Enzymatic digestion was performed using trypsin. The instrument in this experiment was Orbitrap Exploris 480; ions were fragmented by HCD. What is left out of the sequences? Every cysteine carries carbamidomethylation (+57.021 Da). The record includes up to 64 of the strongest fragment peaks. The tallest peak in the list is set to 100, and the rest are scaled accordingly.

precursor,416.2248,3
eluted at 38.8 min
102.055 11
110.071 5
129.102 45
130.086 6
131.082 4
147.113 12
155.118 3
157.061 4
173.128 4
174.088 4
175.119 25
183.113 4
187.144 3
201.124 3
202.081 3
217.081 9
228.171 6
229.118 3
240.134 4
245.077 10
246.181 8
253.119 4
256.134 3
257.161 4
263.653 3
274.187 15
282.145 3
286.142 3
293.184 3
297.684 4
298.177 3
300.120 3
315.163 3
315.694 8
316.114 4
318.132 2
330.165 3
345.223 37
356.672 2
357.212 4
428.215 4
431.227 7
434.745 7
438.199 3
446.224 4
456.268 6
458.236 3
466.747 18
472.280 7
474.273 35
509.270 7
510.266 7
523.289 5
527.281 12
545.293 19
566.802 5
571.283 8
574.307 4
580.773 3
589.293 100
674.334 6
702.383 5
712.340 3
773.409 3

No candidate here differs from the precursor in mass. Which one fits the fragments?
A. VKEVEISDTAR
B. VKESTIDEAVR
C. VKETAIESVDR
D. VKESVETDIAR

B
Matched b and y ions per candidate: 4 for A, 11 for B, 4 for C and 6 for D.

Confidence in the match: 99%
Annotated peaks: {"y1": 175.119, "y2": 274.187, "y3": 345.223, "y4": 474.273, "y5": 589.293, "y6": 702.383, "y10^2+": 574.307, "b2": 228.171, "b3": 357.212, "b5": 545.293, "b7": 773.409, "y2-NH3": 257.161, "y5-H2O": 571.283, "y5-H2O^2+": 286.142, "b5-H2O": 527.281, "int. ID-CO": 201.124, "int. ES": 217.081, "int. ID": 229.118, "int. DE": 245.077, "int. EST-H2O": 300.120, "int. DEA": 316.114, "int. EST": 318.132, "int. TID": 330.165, "int. KEST": 446.224, "imm. E": 102.055}